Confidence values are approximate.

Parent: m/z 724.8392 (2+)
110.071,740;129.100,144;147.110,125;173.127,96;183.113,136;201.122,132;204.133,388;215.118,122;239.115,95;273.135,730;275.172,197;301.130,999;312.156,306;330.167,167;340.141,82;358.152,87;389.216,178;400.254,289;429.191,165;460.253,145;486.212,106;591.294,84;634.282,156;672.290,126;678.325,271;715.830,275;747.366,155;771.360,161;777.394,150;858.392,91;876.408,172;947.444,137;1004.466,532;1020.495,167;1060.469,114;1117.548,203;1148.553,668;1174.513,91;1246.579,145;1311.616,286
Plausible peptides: {"HYGAGWVSMANAGK": "firm, 99%"}
Mods: none; Theoretical neutral mass: 1447.6667 Da; Bond coverage: 12 of 13; Precursor neutral mass: 1447.664 Da; Residues the ladder does not order: G13-K14
Fragment matches:
  110.071 imm H
  204.133 y2
  273.135 a2
  275.172 y3
  301.130 b2
  340.141 b3-H2O
  358.152 b3
  389.216 y4
  429.191 b4
  460.253 y5
  486.212 b5
  591.294 y6
  672.290 b6
  678.325 y7
  771.360 b7
  777.394 y8
  858.392 b8
  1020.495 y10
  1060.469 b10
  1148.553 y12
  1174.513 b11
  1311.616 y13

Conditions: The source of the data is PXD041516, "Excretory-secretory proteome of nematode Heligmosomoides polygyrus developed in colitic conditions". organism=Heligmosomoides polygyrus bakeri. Sample details: material: excretory-secretory products; time: L4 stage (6 days post infection). Protein digestion was performed with trypsin. What were the spectra measured on? LTQ Orbitrap Elite.